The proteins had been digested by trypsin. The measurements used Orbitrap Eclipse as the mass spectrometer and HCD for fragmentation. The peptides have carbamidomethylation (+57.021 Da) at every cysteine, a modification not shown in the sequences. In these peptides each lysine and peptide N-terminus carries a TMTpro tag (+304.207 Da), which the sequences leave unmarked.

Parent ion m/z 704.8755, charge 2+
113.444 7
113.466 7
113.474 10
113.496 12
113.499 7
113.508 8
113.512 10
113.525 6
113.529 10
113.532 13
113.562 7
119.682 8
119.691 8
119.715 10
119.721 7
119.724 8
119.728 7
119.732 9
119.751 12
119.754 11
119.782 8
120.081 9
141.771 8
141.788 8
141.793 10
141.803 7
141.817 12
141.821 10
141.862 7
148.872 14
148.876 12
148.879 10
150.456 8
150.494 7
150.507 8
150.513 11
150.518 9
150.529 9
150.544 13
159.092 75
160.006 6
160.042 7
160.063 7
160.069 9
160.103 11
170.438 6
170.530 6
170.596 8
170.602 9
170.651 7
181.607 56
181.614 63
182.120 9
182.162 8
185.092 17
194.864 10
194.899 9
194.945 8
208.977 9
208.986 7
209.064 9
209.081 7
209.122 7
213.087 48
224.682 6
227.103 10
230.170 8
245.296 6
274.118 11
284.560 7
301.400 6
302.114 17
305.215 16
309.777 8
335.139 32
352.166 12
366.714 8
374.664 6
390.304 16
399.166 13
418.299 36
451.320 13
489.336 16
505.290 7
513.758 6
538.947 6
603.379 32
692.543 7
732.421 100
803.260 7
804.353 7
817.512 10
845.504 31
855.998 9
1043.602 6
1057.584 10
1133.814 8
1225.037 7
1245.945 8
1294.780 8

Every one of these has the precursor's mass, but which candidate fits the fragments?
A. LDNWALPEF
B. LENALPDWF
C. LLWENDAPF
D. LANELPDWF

D fits best. Totals of matched b and y ions: 1 for A, 5 for B, 1 for C and 7 for D.

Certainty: high, 98%
Assignments:
- y_2, 352.166
- b_1, 418.299
- b_2, 489.336
- b_3, 603.379
- b_4, 732.421
- b_5, 845.504
- b_7, 1057.584
- a_1, 390.304
- a_5, 817.512
- PDW internal, 399.166
- Imm-F, 120.081
- Imm-W, 159.092
- intact tag, 305.215